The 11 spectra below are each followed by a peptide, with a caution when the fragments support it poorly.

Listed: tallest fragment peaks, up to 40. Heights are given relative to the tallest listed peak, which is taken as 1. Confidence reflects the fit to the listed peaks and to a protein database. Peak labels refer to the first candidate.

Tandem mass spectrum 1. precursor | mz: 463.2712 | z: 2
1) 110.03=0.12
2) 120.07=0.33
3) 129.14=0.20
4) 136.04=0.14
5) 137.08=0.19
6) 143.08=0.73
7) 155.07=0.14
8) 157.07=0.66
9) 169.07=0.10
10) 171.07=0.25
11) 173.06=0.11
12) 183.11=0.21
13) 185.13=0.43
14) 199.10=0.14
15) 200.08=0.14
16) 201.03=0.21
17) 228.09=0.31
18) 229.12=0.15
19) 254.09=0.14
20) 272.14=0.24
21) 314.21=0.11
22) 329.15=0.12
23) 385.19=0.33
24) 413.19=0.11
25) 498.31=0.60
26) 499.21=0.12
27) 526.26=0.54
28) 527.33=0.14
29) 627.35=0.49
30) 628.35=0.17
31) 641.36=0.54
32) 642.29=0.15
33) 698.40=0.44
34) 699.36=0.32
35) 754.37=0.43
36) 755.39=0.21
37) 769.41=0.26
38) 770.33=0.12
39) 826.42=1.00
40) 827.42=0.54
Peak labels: y1 +R[Label:13C(6)15N(4)] = 185.13, y2 +S = 272.14, y3 +I = 385.19, y4 +I = 498.31, y5 +E = 627.35, y5^2 = 314.21, y6 +A = 698.40, y7 +A = 769.41, y8 +G = 826.42, b2 +VG = 157.07, b3 +A = 228.09, y2-18 = 254.09, a2 = 129.14, a3 = 200.08, y4 M+1 = 499.21, y5 M+1 = 628.35, y7 M+1 = 770.33, y8 M+1 = 827.42
Peptide: VGAAEIISR[Label:13C(6)15N(4)] - 0.99
Mods: a heavy SILAC label on R9
Mass error: +1.1 ppm
From protein: Splicing factor 3B subunit 1 (SF3B1, O75533)

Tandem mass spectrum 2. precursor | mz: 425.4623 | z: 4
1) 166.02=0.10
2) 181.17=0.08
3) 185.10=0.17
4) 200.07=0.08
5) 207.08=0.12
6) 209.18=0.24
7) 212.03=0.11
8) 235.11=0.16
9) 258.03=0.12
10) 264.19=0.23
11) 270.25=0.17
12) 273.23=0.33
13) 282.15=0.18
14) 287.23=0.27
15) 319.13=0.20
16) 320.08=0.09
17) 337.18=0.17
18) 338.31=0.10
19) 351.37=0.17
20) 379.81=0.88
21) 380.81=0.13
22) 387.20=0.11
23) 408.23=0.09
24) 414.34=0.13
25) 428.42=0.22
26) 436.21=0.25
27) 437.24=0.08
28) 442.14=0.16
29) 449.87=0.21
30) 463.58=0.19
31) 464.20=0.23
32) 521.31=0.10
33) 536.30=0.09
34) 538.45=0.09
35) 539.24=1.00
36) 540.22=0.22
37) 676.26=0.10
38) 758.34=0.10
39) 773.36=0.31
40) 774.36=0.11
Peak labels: y1 +R[Label:13C(6)15N(4)] = 185.10, y2 +P = 282.15, y3 +C[Carbamidomethyl] = 442.14, y4 +P = 539.24, y4^2 = 270.25, y5 +H = 676.26, y6 +P = 773.36, b2 +HA = 209.18, b3 +Q = 337.18, b4 +V = 436.21, b5^2 +H = 287.23, b7^2 +AG = 351.37, b8 +G = 758.34, b8^2 = 379.81, b9^2 +P = 428.42, b10^2 +A = 464.20, y2-18 = 264.19, b3-18 = 319.13, a2 = 181.17, a4 = 408.23, y4-18 or y15^3 = 521.31, b4 M+1 = 437.24, y4 M+1 = 540.22, y6 M+1 = 774.36
Peptide: HAQVHAGGPAPHPC[Carbamidomethyl]PR[Label:13C(6)15N(4)] - 0.99
Mods: carbamidomethylation on C14 and a heavy SILAC label on R16
Mass error: +0.3 ppm
From protein: Zinc finger protein 579 (ZNF579, Q8NAF0)

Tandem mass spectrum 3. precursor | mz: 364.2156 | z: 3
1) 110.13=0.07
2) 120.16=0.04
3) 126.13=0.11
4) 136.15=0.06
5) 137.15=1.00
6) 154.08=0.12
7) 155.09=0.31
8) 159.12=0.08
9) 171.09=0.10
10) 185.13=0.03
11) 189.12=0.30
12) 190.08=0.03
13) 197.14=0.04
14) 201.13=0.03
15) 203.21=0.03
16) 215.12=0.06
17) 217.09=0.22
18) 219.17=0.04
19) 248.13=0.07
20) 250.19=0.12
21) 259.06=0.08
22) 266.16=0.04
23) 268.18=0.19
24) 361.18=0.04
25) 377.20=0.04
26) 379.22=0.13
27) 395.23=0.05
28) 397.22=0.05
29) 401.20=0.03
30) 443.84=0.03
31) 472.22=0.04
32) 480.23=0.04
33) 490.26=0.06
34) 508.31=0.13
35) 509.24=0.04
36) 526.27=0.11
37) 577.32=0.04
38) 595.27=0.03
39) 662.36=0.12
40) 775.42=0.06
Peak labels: y1 +K[Label:13C(6)15N(2)] = 155.09, y2 +L = 268.18, y3 +E = 397.22, y4 +E = 526.27, y5 +K[Label:13C(6)15N(2)] = 662.36, y6 +L = 775.42, b4^2 = 215.12, y1-18 = 137.15, y2-18 = 250.19, y4-18 = 508.31, a2 = 159.12, y3-18 or y6-18^2 = 379.22
Peptide: VSELK[Label:13C(6)15N(2)]EELK[Label:13C(6)15N(2)] - 0.99
Mods: a heavy SILAC label on K5 and a heavy SILAC label on K9
Mass error: -0.2 ppm
From protein: Heterogeneous nuclear ribonucleoprotein U (HNRNPU, Q00839)

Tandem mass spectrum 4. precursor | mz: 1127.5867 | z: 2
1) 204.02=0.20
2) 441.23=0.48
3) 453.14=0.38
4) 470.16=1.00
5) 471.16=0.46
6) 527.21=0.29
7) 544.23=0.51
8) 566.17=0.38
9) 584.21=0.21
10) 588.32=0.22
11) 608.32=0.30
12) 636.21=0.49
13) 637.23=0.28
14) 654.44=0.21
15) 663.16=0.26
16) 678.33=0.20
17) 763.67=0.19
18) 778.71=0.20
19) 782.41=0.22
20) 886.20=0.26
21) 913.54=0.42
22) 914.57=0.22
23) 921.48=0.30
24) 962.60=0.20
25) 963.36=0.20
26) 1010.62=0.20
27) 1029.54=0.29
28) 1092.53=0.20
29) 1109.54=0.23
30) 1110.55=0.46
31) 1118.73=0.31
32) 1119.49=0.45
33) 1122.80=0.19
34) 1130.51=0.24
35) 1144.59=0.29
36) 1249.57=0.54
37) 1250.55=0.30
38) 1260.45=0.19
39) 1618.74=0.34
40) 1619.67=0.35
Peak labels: -
Peptide: no confident match

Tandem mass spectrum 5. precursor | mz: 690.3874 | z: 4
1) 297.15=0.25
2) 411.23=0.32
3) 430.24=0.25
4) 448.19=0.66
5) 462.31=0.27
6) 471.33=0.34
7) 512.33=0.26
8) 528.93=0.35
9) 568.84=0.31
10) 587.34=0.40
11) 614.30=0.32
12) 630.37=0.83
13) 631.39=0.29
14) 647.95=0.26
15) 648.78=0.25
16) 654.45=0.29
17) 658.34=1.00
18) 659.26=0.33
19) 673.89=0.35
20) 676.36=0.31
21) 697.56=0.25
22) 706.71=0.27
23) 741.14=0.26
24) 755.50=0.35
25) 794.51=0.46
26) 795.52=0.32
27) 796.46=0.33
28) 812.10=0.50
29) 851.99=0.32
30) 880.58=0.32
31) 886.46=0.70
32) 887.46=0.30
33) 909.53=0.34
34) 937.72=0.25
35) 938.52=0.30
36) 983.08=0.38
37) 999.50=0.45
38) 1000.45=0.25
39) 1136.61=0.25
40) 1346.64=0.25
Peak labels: y3 +AAK[Label:13C(6)15N(2)] = 297.15, y4 +N = 411.23, y8 = 886.46, y9 +L = 999.50, y10 +H = 1136.61, y12 +PL = 1346.64, y12^2 = 673.89, y15^2 +LNE = 851.99, y16^2 +D = 909.53, y17^2 +F = 983.08, b4 = 448.19, b6 +PI = 658.34, b7 +K[Label:13C(6)15N(2)] = 794.51, b8^2 +F = 471.33, b9^2 +D = 528.93, b12^2 +LNE = 706.71, b13^2 +P = 755.50, b14^2 +L = 812.10, b15^2 +H = 880.58, b15^3 = 587.34, b19^3 = 741.14, b4-18 = 430.24, b8-18^2 = 462.31, b6 M+1 = 659.26, y8 M+1 = 887.46, y9 M+1 = 1000.45
Peptide: R[Label:13C(6)15N(4)]PPSPIK[Label:13C(6)15N(2)]FDLNEPLHLSFLQNAAK[Label:13C(6)15N(2)] - 0.99
Mods: a heavy SILAC label on R1, a heavy SILAC label on K7 and a heavy SILAC label on K24
Mass error: +1.0 ppm
From protein: Ubiquitin-like modifier-activating enzyme 6 (UBA6, A0AVT1)

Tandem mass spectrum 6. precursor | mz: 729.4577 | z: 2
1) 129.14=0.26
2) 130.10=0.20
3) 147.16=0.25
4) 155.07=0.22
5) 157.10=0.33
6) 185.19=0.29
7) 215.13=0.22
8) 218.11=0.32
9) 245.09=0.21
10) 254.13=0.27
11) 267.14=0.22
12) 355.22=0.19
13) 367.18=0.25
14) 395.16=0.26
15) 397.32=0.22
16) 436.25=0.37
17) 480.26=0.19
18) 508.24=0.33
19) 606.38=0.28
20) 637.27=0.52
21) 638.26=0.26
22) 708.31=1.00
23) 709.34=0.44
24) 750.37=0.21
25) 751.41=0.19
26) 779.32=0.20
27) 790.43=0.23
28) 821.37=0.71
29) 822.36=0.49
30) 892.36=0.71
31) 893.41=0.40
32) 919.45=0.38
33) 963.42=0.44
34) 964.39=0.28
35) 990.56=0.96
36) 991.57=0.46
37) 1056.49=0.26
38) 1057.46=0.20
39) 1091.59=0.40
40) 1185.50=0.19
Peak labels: y1 +R[Label:13C(6)15N(4)] = 185.19, y9 = 990.56, y10 +T = 1091.59, b4 = 367.18, y9 M+1 = 991.57
Peptide: IPGVTPAAIINLLR[Label:13C(6)15N(4)] - 0.99
Mods: a heavy SILAC label on R14
Mass error: +0.2 ppm
From protein: 5-taurinomethyluridine-[tRNA] synthase subunit MTO1, mitochondrial (MTO1, Q9Y2Z2)

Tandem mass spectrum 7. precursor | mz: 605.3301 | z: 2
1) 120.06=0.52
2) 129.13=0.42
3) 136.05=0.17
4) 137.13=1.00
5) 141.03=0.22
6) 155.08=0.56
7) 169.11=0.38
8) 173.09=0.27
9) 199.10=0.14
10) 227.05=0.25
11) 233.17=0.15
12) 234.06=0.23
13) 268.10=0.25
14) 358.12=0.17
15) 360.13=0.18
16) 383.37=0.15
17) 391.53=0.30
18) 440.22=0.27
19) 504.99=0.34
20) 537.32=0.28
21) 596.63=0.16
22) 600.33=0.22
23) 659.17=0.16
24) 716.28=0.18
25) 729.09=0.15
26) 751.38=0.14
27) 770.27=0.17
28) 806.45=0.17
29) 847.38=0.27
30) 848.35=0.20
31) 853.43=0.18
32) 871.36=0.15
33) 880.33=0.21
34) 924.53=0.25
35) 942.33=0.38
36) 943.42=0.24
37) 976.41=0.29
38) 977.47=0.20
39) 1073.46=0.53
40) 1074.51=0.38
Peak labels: y1 +K[Label:13C(6)15N(2)] = 155.08, y2 +I = 268.10, y4 +TA = 440.22, y6 +FE = 716.28, y7 +M = 847.38, y8 +E = 976.41, y9 +P = 1073.46, y9^2 = 537.32, b2 +K[Label:13C(6)15N(2)]P = 234.06, b6 = 770.27, b7 +T = 871.36, b8 +A = 942.33, y1-18 = 137.13, b7-18 = 853.43, Imm-F = 120.06, b8 M+1 = 943.42, y8 M+1 = 977.47, y9 M+1 = 1074.51
Peptide: K[Label:13C(6)15N(2)]PEMFETAIK[Label:13C(6)15N(2)] - 0.99
Mods: a heavy SILAC label on K1 and a heavy SILAC label on K10
Mass error: +0.9 ppm
From protein: General transcription factor II-I (GTF2I, P78347)

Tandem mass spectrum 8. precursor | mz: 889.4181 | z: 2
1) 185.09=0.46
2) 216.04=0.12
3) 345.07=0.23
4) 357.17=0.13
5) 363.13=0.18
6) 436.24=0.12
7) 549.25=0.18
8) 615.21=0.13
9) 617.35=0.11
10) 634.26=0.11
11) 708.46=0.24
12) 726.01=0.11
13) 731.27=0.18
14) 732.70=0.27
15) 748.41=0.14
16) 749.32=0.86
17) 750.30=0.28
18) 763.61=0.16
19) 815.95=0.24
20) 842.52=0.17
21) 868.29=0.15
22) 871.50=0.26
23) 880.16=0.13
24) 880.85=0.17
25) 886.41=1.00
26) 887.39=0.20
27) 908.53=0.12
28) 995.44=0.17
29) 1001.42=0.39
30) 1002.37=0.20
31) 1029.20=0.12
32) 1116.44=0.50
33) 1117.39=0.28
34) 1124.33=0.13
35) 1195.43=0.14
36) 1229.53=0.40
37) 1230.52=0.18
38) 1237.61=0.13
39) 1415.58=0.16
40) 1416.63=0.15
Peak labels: y1 +R[Label:13C(6)15N(4)] = 185.09, y3 +K[Label:13C(6)15N(2)]D = 436.24, y6 +PSE = 749.32, y7 +H = 886.41, y8 +D = 1001.42, y9 +D = 1116.44, y10 +L = 1229.53, y10^2 = 615.21, y11 +W = 1415.58, y11^2 = 708.46, y13^2 +SQ = 815.95, b3 +FSQ = 363.13, b4 +W = 549.25, y7-18 = 868.29, b3-18 = 345.07, b10-18 = 1195.43, a5 or y5-18 = 634.26, y6 M+1 = 750.30, y7 M+1 = 887.39, y8 M+1 = 1002.37, y9 M+1 = 1117.39, y10 M+1 = 1230.52, y11 M+1 = 1416.63
Peptide: FSQWLDDHPSEK[Label:13C(6)15N(2)]DR[Label:13C(6)15N(4)] - 0.99
Mods: a heavy SILAC label on K12 and a heavy SILAC label on R14
Mass error: +1.7 ppm
From protein: Conserved oligomeric Golgi complex subunit 5 (COG5, Q9UP83)

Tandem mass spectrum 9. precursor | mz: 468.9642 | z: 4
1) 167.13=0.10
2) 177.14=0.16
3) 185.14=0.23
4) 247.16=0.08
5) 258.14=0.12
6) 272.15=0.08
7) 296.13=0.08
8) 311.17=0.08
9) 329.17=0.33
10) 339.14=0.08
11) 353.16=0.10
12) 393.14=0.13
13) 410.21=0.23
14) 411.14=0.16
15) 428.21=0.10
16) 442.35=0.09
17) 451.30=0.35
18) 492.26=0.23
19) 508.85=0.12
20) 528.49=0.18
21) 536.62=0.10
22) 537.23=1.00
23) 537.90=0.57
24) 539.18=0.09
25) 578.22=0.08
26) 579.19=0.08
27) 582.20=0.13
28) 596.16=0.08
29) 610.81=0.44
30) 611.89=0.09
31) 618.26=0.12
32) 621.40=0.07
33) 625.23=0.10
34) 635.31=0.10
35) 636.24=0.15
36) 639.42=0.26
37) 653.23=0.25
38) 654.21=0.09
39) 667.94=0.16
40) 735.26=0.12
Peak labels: y1 +R[Label:13C(6)15N(4)] = 185.14, y2 +S = 272.15, y3 +G = 329.17, y4 +Y = 492.26, y5 +E = 621.40, y6 +N = 735.26, y7^2 +R[Label:13C(6)15N(4)] = 451.30, y8^2 +D = 508.85, y9^2 +G = 537.23, y10^2 +F = 610.81, y11^2 +G = 639.42, y12^2 +G = 667.94, y15^3 +R[Label:13C(6)15N(4)]DQ = 582.20, b2 +ER[Label:13C(6)15N(4)] = 296.13, b4 +DQ = 539.18, b5 +G = 596.16, b6 +G = 653.23, y1-18 = 167.13, b3-18 = 393.14, b5-18 = 578.22, b5-17 = 579.19, b6-18 = 635.31, b6-17 = 636.24, a6 = 625.23, b6 M+1 = 654.21
Peptide: ER[Label:13C(6)15N(4)]DQGGFGDR[Label:13C(6)15N(4)]NEYGSR[Label:13C(6)15N(4)] - 0.99
Mods: a heavy SILAC label on R2, a heavy SILAC label on R10 and a heavy SILAC label on R16
Mass error: -0.6 ppm
From protein: Far upstream element-binding protein 2 (KHSRP, Q92945)

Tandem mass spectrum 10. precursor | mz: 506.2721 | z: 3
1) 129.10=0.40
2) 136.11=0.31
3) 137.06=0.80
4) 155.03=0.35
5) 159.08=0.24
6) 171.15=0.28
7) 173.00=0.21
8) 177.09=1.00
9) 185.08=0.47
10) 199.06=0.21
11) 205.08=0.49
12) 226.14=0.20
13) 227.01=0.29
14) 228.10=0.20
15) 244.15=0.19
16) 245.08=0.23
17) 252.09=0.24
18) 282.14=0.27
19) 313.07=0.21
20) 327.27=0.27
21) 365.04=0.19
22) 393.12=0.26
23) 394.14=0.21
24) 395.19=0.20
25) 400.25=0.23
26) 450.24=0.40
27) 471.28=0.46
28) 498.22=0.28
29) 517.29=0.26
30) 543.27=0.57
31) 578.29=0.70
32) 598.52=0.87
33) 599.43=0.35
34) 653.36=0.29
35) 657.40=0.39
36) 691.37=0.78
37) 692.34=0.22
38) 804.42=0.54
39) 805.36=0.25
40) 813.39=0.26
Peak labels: y1 +R[Label:13C(6)15N(4)] = 185.08, y2 +Q = 313.07, y3 +H = 450.24, y4 +Q = 578.29, y5 +I = 691.37, y6 +L = 804.42, y7^2 +H = 471.28, y9^2 +GS = 543.27, b2 +GF = 205.08, b5^2 +VQG = 245.08, a2 = 177.09, y5 M+1 = 692.34, y6 M+1 = 805.36
Peptide: GFVQGSHLIQHQR[Label:13C(6)15N(4)] - 0.99
Mods: a heavy SILAC label on R13
Mass error: +0.7 ppm
From protein: Zinc finger protein 7 (ZNF7, P17097)

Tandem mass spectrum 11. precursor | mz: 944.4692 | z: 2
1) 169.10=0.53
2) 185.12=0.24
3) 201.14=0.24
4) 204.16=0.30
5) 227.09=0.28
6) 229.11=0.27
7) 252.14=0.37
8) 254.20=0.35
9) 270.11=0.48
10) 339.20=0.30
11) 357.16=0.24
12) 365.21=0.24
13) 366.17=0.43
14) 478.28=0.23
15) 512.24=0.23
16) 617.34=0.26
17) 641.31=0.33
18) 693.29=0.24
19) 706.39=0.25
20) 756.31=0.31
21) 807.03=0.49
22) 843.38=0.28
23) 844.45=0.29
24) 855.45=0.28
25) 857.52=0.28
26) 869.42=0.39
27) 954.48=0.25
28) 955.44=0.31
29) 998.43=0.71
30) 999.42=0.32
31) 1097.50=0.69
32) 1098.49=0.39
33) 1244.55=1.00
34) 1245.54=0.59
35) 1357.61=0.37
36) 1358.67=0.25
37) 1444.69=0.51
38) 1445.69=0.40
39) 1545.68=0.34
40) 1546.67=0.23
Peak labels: y2 +VK[Label:13C(6)15N(2)] = 254.20, y4 +EE = 512.24, y5 +E = 641.31, y6 +D = 756.31, y7 +L = 869.42, y8 +E = 998.43, y9 +V = 1097.50, y10 +F = 1244.55, y11 +L = 1357.61, y12 +S = 1444.69, y13 +T = 1545.68, y15^2 +PA = 857.52, y3-18 = 365.21, y3-17 = 366.17, y8 M+1 = 999.42, y9 M+1 = 1098.49, y10 M+1 = 1245.54, y11 M+1 = 1358.67, y12 M+1 = 1445.69, y13 M+1 = 1546.67
Peptide: SSPATSLFVELDEEEVK[Label:13C(6)15N(2)] - 0.99
Mods: a heavy SILAC label on K17
Mass error: -0.1 ppm
From protein: Bcl-2-like protein 13 (BCL2L13, Q9BXK5)

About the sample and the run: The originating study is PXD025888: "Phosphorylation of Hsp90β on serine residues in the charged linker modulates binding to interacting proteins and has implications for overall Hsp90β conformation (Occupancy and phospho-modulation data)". The sample under study is from Homo sapiens. Which instrument? Orbitrap Fusion. Fragments were measured at unit resolution, so match them within 0.5 m/z.